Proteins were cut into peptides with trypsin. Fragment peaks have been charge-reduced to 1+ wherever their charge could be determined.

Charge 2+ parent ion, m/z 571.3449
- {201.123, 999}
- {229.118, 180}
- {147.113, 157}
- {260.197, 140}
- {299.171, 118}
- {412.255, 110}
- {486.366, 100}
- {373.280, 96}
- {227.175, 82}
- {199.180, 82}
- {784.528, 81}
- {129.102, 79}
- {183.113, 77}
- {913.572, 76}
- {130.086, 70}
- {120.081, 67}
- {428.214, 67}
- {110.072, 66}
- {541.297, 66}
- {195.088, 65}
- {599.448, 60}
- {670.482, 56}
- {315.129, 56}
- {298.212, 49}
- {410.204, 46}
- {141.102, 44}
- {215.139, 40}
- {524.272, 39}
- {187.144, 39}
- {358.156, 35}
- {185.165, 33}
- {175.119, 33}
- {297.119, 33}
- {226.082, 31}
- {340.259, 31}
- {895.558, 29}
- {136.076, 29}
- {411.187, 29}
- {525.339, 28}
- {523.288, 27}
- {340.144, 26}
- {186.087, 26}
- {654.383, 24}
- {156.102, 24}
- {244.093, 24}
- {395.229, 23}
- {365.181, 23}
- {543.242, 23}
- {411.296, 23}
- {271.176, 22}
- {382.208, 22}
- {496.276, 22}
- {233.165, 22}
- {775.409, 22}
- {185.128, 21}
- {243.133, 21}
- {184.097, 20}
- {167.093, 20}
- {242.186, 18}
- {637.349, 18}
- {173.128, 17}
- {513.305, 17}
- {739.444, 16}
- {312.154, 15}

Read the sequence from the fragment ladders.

Precursor: m/z 571.3449; charge: 2+; neutral mass: 1140.675 Da.

y ladder, read from the C-terminal end, beginning with water plus a proton (19.018):
y1 147.113: +128.095 = K
y2 260.197: +113.084 = L/I
y3 373.280: +113.083 = L/I
y4 486.366: +113.086 = L/I
y5 599.448: +113.082 = L/I
y6 670.482: +71.034 = A
y7 784.528: +114.046 = N
y8 913.572: +129.044 = E
Taking the last y ion from MH+ leaves 228.11 = a gap that may be D + L/I, or E + V, or M + P (this step gives no order)

The b ions, taken from the N-terminus, build up from a proton (1.007):
b2 229.118: +228.111 = a gap that may be D + L/I, or E + V, or M + P (this step gives no order)
b ion 543.242: +314.124 = a gap that may be Q + W (this step gives no order)

Result: [228.111 Da]ENALLLLK, incomplete where a mass is shown. Any L could be I.

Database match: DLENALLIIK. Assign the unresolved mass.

DL accounts for the 228.111 gap (calc. 228.111).
Whole peptide: calculated 1140.675 Da, measured 1140.675.

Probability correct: 99%
Identified fragments: 129.102 y1-H2O; 130.086 y1-NH3; 147.113 y1; 185.128 int(AL); 186.087 int(NA); 199.180 int(LL-CO); 201.123 a2; 215.139 int(LE-CO); 226.082 int(EN-H2O); 227.175 int(LL); 229.118 b2; 242.186 y2-H2O; 243.133 int(LE); 244.093 int(EN); 260.197 y2; 297.119 int(ENA-H2O); 298.212 int(ALL); 299.171 int(NAL); 315.129 int(ENA); 340.259 int(LLI); 373.280 y3; 411.296 int(ALLI); 412.255 int(NALL); 428.214 int(LENA); 486.366 y4; 543.242 b5; 599.448 y5; 670.482 y6; 784.528 y7; 895.558 y8-H2O; 913.572 y8